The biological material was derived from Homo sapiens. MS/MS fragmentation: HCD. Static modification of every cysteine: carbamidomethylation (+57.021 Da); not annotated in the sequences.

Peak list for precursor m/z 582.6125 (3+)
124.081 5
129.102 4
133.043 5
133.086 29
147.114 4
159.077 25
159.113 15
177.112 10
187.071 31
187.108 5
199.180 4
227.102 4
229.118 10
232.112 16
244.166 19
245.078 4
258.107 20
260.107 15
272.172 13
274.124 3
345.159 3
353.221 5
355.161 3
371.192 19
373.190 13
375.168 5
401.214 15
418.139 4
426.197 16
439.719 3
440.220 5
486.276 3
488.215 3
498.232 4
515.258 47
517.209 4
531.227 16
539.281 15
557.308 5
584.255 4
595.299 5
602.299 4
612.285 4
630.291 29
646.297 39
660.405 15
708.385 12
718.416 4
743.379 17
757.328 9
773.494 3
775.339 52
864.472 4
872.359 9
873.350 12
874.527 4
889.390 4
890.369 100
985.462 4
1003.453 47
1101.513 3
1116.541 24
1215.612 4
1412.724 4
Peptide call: DAALCVLIDEMNERP
Estimated probability: 99%
Next best: none
Modifications: only the fixed ones | Share of listed intensity explained: 73% | Bonds covered: 12 of 14 | Species: Homo sapiens | Neutral mass: 1744.816 Da | Stretches of unproven order: D1-A2, R14-P15
Fragment ions: 890.369 y7, 775.339 y6, 515.258 y4, 1003.453 y8, 646.297 y5, 187.071 b2, 630.291 b6, 159.077 a2, 1116.541 y9, 258.107 b3, 371.192 b4, 743.379 b7, 232.112 int CV-CO, 531.227 b5, 401.214 y3, 260.107 int CV, 373.190 int LCV, 272.172 y2, 873.350 y7-NH3, 229.118 int ID, 872.359 y7-H2O, 757.328 y6-H2O, 133.043 C(cam) immonium, 1215.612 y10, 602.299 a6, 245.078 int DE, 612.285 b6-H2O, 498.232 y4-NH3, 486.276 int LCVL, 274.124 int LC, 345.159 int ALC